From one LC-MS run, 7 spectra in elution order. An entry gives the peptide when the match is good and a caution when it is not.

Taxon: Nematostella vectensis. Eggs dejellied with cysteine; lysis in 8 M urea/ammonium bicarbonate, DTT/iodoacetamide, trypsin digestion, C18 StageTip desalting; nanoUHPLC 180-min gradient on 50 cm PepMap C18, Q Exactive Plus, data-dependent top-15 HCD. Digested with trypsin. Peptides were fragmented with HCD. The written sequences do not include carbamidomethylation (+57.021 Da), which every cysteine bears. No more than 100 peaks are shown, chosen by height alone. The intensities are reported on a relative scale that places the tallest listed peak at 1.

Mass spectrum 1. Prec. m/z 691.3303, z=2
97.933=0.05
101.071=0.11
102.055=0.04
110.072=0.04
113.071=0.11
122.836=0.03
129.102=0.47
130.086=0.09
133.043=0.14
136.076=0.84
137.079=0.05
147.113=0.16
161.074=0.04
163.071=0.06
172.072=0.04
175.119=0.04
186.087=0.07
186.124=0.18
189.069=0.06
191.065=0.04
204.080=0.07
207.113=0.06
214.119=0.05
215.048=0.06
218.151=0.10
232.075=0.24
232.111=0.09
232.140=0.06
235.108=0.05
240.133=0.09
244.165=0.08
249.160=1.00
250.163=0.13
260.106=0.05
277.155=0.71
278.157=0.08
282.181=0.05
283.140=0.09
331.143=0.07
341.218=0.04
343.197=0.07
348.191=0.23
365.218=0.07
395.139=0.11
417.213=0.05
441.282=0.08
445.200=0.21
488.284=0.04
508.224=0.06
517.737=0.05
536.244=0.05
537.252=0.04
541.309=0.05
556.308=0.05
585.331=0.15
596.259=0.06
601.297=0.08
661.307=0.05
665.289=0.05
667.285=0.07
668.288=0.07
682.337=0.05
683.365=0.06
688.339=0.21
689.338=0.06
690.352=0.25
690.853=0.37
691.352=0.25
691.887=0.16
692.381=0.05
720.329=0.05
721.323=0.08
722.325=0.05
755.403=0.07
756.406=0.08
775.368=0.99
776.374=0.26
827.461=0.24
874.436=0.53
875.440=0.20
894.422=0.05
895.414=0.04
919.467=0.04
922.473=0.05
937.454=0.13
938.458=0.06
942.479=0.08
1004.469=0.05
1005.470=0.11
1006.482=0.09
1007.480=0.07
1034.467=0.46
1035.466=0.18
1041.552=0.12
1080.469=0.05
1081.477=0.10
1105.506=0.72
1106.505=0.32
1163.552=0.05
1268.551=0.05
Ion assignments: 163.071 y2 | 445.200 y5 | 688.339 y7 | 775.368 y8 | 874.436 y9 | 1034.467 y10 | 517.737 y10 2+ | 1105.506 y11 | 277.155 b2 | 348.191 b3 | 508.224 b4 | 937.454 b8 | 249.160 a2 | 186.087 int. GQ | 204.080 int. AC-CO | 207.113 int. YA-CO | 232.075 int. AC | 232.111 int. CV-CO | 235.108 int. YA | 260.106 int. CV | 283.140 int. PGQ | 331.143 int. ACV | 395.139 int. YAC | 101.071 Imm-Q | 133.043 Imm-C(cam) | 136.076 Imm-Y | 137.079 Imm-Y isotope | 250.163 a2 isotope | 278.157 b2 isotope | 689.338 y7 isotope | 776.374 y8 isotope | 875.440 y9 isotope | 938.458 b8 isotope | 1035.466 y10 isotope | 1106.505 y11 isotope
Best hit: LYACVSSRPGQSG
Assignment confidence: 0.99
Termini: one end was not made by the enzyme
Stretches of unproven order: L1-Y2, S7-R8, P9-Q11, S12-G13

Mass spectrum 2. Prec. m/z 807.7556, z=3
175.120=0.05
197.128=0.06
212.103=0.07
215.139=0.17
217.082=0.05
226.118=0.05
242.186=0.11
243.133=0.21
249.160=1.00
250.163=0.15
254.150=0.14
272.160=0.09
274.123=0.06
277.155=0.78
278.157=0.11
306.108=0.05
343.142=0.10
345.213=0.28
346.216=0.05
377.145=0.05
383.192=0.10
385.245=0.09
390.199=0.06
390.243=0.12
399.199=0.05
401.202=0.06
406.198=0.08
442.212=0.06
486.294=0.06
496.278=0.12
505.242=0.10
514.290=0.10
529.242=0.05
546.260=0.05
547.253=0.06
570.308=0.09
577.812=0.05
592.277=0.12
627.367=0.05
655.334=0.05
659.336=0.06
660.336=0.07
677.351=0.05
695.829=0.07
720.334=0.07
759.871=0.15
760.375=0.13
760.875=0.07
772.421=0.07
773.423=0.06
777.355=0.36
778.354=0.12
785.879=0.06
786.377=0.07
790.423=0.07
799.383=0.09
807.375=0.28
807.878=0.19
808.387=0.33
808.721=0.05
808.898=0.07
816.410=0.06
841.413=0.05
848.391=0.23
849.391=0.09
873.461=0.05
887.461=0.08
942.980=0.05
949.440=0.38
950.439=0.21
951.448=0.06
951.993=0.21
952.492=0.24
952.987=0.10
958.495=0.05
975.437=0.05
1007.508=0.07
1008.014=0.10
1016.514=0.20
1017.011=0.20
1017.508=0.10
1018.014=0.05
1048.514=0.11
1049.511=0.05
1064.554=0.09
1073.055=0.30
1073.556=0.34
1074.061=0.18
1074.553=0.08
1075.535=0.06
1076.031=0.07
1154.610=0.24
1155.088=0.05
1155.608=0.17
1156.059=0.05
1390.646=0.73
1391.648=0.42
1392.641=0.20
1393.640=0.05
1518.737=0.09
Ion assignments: 345.213 y3 | 505.242 y4 | 592.277 y5 | 720.334 y6 | 777.355 y7 | 848.391 y8 | 949.440 y9 | 1048.514 y10 | 1390.646 y13 | 695.829 y13 2+ | 1518.737 y14 | 759.871 y14 2+ | 816.410 y15 2+ | 951.993 y18 2+ | 1016.514 y19 2+ | 1073.055 y20 2+ | 277.155 b2 | 390.243 b3 | 677.351 b6 | 942.980 y18-H2O 2+ | 1007.508 y19-H2O 2+ | 1064.554 y20-NH3 2+ | 659.336 b6-H2O | 772.421 b7-H2O | 249.160 a2 | 197.128 int. TL-H2O | 212.103 int. PN | 215.139 int. TL | 242.186 int. LK | 243.133 int. LE | 254.150 int. GTL-H2O | 272.160 int. GTL | 343.142 int. PNM | 385.245 int. GTLL | 401.202 int. LEGT | 406.198 int. YLE | 442.212 int. PNMV | 250.163 a2 isotope | 278.157 b2 isotope | 346.216 y3 isotope | 760.375 y14 2+ isotope | 760.875 y14 2+ 2nd isotope | 773.423 b7-H2O isotope | 778.354 y7 isotope | 849.391 y8 isotope | 950.439 y9 isotope | 951.448 y9 2nd isotope | 952.492 y18 2+ isotope | 952.987 y18 2+ 2nd isotope | 1008.014 y19-H2O 2+ isotope | 1017.011 y19 2+ isotope | 1017.508 y19 2+ 2nd isotope | 1018.014 y19 2+ 3rd isotope | 1049.511 y10 isotope | 1073.556 y20 2+ isotope | 1074.061 y20 2+ 2nd isotope | 1074.553 y20 2+ 3rd isotope | 1391.648 y13 isotope | 1392.641 y13 2nd isotope | 1393.640 y13 3rd isotope
Best hit: IYLEGTLLKPNMVTAGQSCPTK
Assignment confidence: 0.99
Termini: one end was not made by the enzyme
Stretches of unproven order: I1-Y2, G5-T6, P10-M12, P20-K22

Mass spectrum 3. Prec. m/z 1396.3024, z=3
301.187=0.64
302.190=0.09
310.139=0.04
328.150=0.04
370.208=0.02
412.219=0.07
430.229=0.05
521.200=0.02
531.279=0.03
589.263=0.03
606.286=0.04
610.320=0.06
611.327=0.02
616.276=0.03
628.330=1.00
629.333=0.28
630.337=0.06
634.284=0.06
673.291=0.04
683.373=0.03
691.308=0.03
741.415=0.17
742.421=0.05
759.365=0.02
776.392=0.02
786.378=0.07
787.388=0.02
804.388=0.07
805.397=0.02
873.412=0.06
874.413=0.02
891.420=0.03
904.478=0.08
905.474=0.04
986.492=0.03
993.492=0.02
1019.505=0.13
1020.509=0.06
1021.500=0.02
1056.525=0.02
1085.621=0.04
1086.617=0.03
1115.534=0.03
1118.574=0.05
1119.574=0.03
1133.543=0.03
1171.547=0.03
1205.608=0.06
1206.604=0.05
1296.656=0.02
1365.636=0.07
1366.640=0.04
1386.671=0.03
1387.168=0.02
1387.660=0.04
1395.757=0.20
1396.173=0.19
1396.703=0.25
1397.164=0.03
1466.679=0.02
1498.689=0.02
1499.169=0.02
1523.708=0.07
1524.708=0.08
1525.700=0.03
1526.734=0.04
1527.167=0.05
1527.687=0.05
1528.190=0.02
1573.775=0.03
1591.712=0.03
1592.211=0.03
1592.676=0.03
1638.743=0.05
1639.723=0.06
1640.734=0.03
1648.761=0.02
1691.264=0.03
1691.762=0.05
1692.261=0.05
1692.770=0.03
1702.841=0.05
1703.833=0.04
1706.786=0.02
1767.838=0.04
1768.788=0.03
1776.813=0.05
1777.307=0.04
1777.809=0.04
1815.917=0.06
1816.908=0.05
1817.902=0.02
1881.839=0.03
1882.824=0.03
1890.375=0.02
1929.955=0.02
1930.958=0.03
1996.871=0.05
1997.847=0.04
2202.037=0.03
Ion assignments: 301.187 y3 | 430.229 y4 | 531.279 y5 | 628.330 y6 | 741.415 y7 | 904.478 y8 | 1019.505 y9 | 1118.574 y10 | 1205.608 y11 | 1365.636 y12 | 1466.679 y13 | 1523.708 y14 | 1638.743 y15 | 1691.264 y31 2+ | 521.200 b6 | 634.284 b7 | 691.308 b8 | 804.388 b9 | 891.420 b10 | 1133.543 b12 | 1573.775 b17 | 1702.841 b18 | 1815.917 b19 | 1929.955 b20 | 412.219 y4-H2O | 610.320 y6-H2O | 616.276 b7-H2O | 673.291 b8-H2O | 786.378 b9-H2O | 873.412 b10-H2O | 986.492 b11-H2O | 1115.534 b12-H2O | 606.286 a7 | 776.392 a9 | 310.139 int. PTE-H2O | 328.150 int. PTE | 370.208 int. GPSK | 302.190 y3 isotope | 611.327 y6-H2O isotope | 629.333 y6 isotope | 630.337 y6 2nd isotope | 742.421 y7 isotope | 787.388 b9-H2O isotope | 805.397 b9 isotope | 874.413 b10-H2O isotope | 905.474 y8 isotope | 1020.509 y9 isotope | 1119.574 y10 isotope | 1206.604 y11 isotope | 1366.640 y12 isotope | 1524.708 y14 isotope | 1525.700 y14 2nd isotope | 1691.762 y31 2+ isotope | 1692.261 y31 2+ 2nd isotope | 1692.770 y31 2+ 3rd isotope | 1703.833 b18 isotope | 1816.908 b19 isotope | 1817.902 b19 2nd isotope | 1930.958 b20 isotope
Best hit: DAGYGGLGLSIEGPSKAEINCVDNEDGTCSVDYLPTEPGK with an M+2 precursor
Assignment confidence: 0.75
Lower-ranked matches: DAGYGGLGLSIEGPSKAEINCVDN[+0.9840]EDGTCSVDYLPTEPGK with an M+1 precursor (0.20); DAGYGGLGLSIEGPSKAEIN[+0.9840]CVDNEDGTCSVDYLPTEPGK with an M+1 precursor (0.05)

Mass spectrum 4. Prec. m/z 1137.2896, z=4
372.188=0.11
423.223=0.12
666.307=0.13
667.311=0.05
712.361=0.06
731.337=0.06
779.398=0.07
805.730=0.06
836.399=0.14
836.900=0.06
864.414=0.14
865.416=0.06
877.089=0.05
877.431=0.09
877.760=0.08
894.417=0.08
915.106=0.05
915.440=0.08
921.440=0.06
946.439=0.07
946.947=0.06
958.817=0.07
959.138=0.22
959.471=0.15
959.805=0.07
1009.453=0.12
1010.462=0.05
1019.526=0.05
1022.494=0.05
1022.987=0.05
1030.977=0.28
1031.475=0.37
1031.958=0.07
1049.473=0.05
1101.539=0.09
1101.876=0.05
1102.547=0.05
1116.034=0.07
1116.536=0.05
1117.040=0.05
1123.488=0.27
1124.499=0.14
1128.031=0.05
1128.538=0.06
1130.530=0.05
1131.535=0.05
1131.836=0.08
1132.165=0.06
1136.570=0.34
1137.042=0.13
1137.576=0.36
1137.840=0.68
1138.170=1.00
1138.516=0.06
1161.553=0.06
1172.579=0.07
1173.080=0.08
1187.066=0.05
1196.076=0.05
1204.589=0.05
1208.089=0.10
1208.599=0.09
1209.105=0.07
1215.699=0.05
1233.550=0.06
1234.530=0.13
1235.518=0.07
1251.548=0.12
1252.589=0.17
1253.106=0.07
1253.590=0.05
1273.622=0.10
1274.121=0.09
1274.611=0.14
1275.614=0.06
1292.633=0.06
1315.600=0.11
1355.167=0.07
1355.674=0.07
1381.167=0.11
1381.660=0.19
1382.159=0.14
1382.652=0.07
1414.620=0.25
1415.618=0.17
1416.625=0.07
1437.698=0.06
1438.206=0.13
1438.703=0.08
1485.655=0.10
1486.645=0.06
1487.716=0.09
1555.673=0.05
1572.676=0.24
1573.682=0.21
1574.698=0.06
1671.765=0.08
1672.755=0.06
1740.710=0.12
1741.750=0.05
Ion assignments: 423.223 y3 | 666.307 y5 | 779.398 y6 | 894.417 y7 | 1009.453 y8 | 1123.488 y9 | 1251.548 y10 | 1414.620 y11 | 1485.655 y12 | 1572.676 y13 | 1671.765 y14 | 372.188 b4 | 731.337 b7 | 946.439 b9 | 1116.034 b20 2+ | 1172.579 b21 2+ | 1208.089 b22 2+ | 805.730 b22 3+ | 1273.622 b23 2+ | 1381.167 b25 2+ | 1437.698 b26 2+ | 958.817 b26 3+ | 1233.550 y10-H2O | 1234.530 y10-NH3 | 1555.673 y13-NH3 | 1315.600 b24-NH3 2+ | 1137.042 precursor 4+ | 667.311 y5 isotope | 1010.462 y8 isotope | 1116.536 b20 2+ isotope | 1117.040 b20 2+ 2nd isotope | 1124.499 y9 isotope | 1173.080 b21 2+ isotope | 1208.599 b22 2+ isotope | 1209.105 b22 2+ 2nd isotope | 1274.121 b23 2+ isotope | 1381.660 b25 2+ isotope | 1382.159 b25 2+ 2nd isotope | 1382.652 b25 2+ 3rd isotope | 1415.618 y11 isotope | 1416.625 y11 2nd isotope | 1438.206 b26 2+ isotope | 1438.703 b26 2+ 2nd isotope | 1573.682 y13 isotope | 1574.698 y13 2nd isotope | 1672.755 y14 isotope
Best hit: SGINPFDSQEAKPYKNDPEILAMTNLVSAYQNDDINEFEK with an M+1 precursor
Assignment confidence: 0.80
Lower-ranked matches: SGINPFDSQEAKPYKNDPEILAMTN[+0.9840]LVSAYQNDDINEFEK (0.10)

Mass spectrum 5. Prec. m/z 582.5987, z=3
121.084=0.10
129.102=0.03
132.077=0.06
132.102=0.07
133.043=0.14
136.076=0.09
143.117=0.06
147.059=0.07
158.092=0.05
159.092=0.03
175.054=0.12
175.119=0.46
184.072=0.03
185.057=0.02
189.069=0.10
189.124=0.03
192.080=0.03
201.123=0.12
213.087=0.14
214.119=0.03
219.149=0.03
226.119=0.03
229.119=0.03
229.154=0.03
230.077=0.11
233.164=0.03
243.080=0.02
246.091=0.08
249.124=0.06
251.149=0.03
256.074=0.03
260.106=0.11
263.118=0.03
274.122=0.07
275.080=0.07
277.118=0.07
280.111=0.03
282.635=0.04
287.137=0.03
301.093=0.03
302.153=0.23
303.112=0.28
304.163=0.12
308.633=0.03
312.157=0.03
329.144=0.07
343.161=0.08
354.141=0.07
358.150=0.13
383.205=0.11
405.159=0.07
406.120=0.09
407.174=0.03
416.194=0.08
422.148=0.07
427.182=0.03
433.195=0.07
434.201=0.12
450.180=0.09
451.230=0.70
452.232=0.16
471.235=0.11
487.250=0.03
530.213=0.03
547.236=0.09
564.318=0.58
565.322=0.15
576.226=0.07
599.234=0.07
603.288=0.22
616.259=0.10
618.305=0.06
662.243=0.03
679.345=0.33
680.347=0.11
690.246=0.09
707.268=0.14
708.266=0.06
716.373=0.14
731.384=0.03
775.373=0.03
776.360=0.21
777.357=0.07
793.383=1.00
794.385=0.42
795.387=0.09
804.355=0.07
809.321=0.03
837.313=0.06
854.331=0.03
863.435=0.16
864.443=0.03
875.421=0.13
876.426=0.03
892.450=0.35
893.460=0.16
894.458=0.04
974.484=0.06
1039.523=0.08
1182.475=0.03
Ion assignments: 175.119 y1 | 304.163 y2 | 451.230 y3 | 226.119 y3 2+ | 564.318 y4 | 679.345 y5 | 793.383 y6 | 892.450 y7 | 1039.523 y8 | 189.069 b2 | 302.153 b3 | 433.195 b4 | 547.236 b5 | 707.268 b6 | 854.331 b7 | 1182.475 b10 | 158.092 y1-NH3 | 287.137 y2-NH3 | 434.201 y3-NH3 | 775.373 y6-H2O | 776.360 y6-NH3 | 875.421 y7-NH3 | 530.213 b5-NH3 | 690.246 b6-NH3 | 837.313 b7-NH3 | 201.123 int. DI-CO | 214.119 int. VN | 229.119 int. DI | 230.077 int. ND | 246.091 int. MN | 249.124 int. FE-CO | 275.080 int. NC | 277.118 int. FE | 329.144 int. VND | 343.161 int. NDI | 406.120 int. MNC | 407.174 int. CFV | 416.194 int. GIMN | 422.148 int. NCF | 133.043 Imm-C(cam) | 452.232 y3 isotope | 565.322 y4 isotope | 680.347 y5 isotope | 708.266 b6 isotope | 777.357 y6-NH3 isotope | 794.385 y6 isotope | 795.387 y6 2nd isotope | 876.426 y7-NH3 isotope | 893.460 y7 isotope | 894.458 y7 2nd isotope
Best hit: MGIMNCFVNDIFER
Assignment confidence: 0.99
Termini: one end was not made by the enzyme
Stretches of unproven order: M1-G2

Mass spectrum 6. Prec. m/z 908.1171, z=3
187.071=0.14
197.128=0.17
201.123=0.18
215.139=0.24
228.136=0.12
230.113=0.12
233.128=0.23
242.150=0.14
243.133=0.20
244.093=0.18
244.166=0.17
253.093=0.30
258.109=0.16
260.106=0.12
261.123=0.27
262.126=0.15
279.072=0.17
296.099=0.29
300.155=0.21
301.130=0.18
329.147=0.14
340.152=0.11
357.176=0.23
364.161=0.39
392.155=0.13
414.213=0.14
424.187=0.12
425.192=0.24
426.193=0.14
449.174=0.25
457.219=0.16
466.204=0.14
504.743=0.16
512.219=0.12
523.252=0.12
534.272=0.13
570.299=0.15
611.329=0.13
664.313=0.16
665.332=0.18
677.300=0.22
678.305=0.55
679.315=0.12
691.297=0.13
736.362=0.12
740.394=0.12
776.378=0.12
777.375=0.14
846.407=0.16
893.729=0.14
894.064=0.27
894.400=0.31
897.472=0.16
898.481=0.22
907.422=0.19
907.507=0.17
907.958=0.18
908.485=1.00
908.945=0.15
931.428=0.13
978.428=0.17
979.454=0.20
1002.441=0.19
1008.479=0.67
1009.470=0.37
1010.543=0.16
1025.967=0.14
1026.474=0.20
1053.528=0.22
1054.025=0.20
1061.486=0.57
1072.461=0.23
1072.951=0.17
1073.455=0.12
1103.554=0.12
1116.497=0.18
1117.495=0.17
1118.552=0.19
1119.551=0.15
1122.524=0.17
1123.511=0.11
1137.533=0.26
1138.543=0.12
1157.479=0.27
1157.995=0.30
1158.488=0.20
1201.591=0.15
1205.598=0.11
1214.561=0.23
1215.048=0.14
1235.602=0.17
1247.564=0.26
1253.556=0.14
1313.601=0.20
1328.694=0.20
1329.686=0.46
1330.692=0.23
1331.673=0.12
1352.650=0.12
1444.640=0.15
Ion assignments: 244.166 y2 | 611.329 y5 | 1008.479 y10 | 504.743 y10 2+ | 1122.524 y11 | 1235.602 y12 | 243.133 b2 | 1201.591 b12 | 665.332 y6-NH3 | 215.139 a2
Best hit: ELEAALNGFGQAWVLNPGDGAFYGPK with an M+1 precursor
Assignment confidence: 0.90
Stretches of unproven order: E1-L2, E3-A12, W13-V14, P17-A21, F22-G24, P25-K26

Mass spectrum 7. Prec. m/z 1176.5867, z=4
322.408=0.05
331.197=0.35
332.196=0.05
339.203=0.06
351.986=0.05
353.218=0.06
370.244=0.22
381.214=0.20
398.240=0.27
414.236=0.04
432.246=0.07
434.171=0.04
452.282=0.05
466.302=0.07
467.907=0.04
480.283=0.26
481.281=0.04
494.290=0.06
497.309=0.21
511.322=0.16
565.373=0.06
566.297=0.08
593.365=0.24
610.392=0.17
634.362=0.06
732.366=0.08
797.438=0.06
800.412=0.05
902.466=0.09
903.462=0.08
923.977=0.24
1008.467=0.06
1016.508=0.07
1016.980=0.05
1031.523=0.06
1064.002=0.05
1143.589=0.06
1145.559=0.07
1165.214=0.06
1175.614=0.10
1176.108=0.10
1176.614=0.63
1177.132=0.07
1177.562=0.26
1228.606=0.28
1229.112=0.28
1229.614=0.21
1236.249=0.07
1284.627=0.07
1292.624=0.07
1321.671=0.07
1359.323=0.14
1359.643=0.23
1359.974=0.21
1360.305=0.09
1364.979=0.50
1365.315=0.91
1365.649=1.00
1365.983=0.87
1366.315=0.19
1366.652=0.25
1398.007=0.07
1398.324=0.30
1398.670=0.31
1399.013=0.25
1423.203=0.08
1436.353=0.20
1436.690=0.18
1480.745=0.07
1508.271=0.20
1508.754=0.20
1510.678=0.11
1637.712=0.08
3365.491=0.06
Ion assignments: 331.197 y3 | 432.246 y4 | 732.366 y6 | 902.466 y8 | 1031.523 y9 | 1145.559 y10 | 1228.606 y21 2+ | 1292.624 y22 2+ | 1364.979 y34 3+ | 1398.007 y35 3+ | 398.240 b4 | 511.322 b5 | 610.392 b6 | 414.236 y4-H2O | 381.214 b4-NH3 | 494.290 b5-NH3 | 593.365 b6-NH3 | 370.244 a4 | 339.203 int. IQP | 903.462 y8 isotope | 1229.112 y21 2+ isotope | 1229.614 y21 2+ 2nd isotope | 1365.315 y34 3+ isotope | 1365.649 y34 3+ 2nd isotope | 1365.983 y34 3+ 3rd isotope
Best hit: IGNLLVPNDNYCKLEDFIQPVLDKMLEEQQNEGINWTPSK with an M+1 precursor
Assignment confidence: 0.80